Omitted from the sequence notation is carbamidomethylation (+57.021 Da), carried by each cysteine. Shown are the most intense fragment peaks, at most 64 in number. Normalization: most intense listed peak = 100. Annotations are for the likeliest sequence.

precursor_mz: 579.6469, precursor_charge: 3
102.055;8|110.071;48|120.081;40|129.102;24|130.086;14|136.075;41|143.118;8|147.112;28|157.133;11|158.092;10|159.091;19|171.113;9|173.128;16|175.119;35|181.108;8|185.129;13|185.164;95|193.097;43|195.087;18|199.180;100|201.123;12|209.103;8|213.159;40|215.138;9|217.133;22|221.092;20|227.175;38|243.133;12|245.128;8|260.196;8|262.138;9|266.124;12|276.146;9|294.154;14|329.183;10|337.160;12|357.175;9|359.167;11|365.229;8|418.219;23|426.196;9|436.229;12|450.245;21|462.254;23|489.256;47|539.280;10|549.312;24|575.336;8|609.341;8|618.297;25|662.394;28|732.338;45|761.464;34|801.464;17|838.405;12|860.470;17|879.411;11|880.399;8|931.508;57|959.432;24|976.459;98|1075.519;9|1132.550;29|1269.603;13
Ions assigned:
mz,ion
175.119,y1
418.219,y3
489.256,y4
245.128,y4^2+
618.297,y5
732.338,y6
879.411,y7
976.459,y8
1075.519,y9
1132.550,y10
1269.603,y11
213.159,b2
662.394,b7
761.464,b8
158.092,y1-NH3
959.432,y8-NH3
185.164,a2
157.133,int LA-CO
181.108,int AH-CO
185.129,int LA
195.087,int HG
199.180,int LL-CO
209.103,int AH
227.175,int LL
266.124,int AHG
294.154,int HGV
337.160,int AAHG
359.167,int PFN
102.055,E immonium
110.071,H immonium
120.081,F immonium
159.091,W immonium
Top hit: VLLAAHGVPFNEAGWR
Confidence: near certain
Modified residues: none
Molecular formula: C81H121N23O20
Calculated mass: 1735.9158 Da
Cleavages seen: 11 of 15
Observed mass: 1735.919 Da

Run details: For digestion, trypsin was used. The instrument used was Q Exactive. Where isotope peaks gave a fragment's charge, it was converted to its singly charged m/z.